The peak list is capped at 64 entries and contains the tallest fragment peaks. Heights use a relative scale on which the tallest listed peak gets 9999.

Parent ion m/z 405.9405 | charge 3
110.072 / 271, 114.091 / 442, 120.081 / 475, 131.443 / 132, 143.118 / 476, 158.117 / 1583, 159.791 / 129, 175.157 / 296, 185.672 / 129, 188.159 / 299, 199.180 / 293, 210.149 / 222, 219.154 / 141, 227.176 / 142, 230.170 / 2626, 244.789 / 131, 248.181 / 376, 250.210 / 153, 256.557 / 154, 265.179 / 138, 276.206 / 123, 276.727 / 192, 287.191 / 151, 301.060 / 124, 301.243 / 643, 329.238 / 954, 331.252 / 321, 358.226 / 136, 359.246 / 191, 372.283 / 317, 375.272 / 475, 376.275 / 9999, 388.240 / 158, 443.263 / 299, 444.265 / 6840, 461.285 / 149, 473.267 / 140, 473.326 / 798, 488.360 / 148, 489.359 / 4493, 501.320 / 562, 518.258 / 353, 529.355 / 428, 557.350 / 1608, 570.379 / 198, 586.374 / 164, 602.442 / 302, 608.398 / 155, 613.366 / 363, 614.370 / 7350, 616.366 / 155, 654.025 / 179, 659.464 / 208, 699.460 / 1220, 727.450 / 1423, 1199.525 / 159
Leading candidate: (tmt)-VDIGLIK(tmt) (99%)
Modifications: a TMT 6/10/11-plex tag on the N-terminus and a TMT 6/10/11-plex tag on K7 | Monoisotopic mass: 1214.8004 Da | Bond coverage: 6 of 6 | From protein: Haptoglobin (HP, Q2TBU0) | Residues: 240-246 | Observed mass: 1214.800 Da | Residues the ladder does not order: none
Peaks accounted for:
internal LI-CO 199.180
internal LI 227.176
tag ion 230.170
a1 301.243
b1 329.238
y1-NH3 359.246
y1 376.275
b2 444.265
y2 489.359
a3 529.355
b3 557.350
a4 586.374
y3 602.442
b4 614.370
y4 659.464
a5 699.460
b5 727.450

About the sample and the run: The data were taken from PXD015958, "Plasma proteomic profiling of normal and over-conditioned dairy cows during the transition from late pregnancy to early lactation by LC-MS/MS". In terms of species, the sample is from Bos taurus. The study asks how the plasma proteome of dairy cows changes during the transition from late pregnancy to early lactation, and whether it differs between over-conditioned (high body condition score) and normal cows. Plasma from 5 cows per group at days -49, +7 and +21 relative to calving was measured by TMT 10plex quantitative proteomics, with a pooled internal standard in each plex. Cleavage enzyme: trypsin. Which instrument? Q Exactive Plus.